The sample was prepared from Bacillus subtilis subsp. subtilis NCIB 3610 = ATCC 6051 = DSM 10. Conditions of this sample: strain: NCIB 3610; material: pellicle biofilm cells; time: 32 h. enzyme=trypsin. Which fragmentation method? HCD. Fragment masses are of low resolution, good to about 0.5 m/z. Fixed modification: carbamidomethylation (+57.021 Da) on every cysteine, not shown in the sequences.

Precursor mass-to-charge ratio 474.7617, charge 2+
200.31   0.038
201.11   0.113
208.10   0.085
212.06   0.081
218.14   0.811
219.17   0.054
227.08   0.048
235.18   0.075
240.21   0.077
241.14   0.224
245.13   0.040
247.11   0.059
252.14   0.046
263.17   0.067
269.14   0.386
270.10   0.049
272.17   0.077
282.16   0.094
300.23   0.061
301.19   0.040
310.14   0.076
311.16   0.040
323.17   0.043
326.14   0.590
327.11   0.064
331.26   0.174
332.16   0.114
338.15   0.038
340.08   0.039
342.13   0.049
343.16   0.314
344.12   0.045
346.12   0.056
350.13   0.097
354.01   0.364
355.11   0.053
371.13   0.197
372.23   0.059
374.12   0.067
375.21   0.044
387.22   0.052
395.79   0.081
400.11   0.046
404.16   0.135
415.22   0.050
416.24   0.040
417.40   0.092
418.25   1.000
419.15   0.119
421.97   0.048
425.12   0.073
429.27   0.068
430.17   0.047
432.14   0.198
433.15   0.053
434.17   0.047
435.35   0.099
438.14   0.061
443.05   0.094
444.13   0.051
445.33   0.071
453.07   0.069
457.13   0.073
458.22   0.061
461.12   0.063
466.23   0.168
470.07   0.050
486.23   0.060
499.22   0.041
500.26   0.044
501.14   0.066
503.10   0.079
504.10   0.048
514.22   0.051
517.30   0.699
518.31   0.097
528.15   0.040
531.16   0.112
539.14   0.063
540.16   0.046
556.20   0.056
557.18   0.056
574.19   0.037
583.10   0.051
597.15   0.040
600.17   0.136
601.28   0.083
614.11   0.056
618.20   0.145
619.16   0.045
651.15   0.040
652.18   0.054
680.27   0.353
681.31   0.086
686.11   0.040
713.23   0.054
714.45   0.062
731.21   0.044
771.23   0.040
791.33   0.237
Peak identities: y4 = 418.25 | y2 = 218.14 | y5 = 517.30 | b3 = 269.14 | y6 = 680.27 | a3 = 241.14 | b4 = 432.14 | y3 = 331.26 | b6 = 618.20 | b6-H2O = 600.17 | a4 = 404.16 | y4 isotope = 419.15 | y2-NH3 = 201.11 | b5 = 531.16 | y5 isotope = 518.31 | y6 isotope = 681.31 | b4 isotope = 433.15 | b5-NH3 = 514.22 | b3-NH3 = 252.14 | b6 isotope = 619.16 | y5-NH3 = 500.26
Proposed peptide: GT[Dehydrated]QYVSIAK [85%]
Calculated monoisotopic mass: 947.5076 Da | Error: +1.3 ppm | Intensity explained: 45% | Cleavages seen: 5 of 8 | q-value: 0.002 | Taxon: Bacillus subtilis | Measured neutral mass: 947.509 Da | Residues whose order the peaks leave open: G1-Q3, A8-K9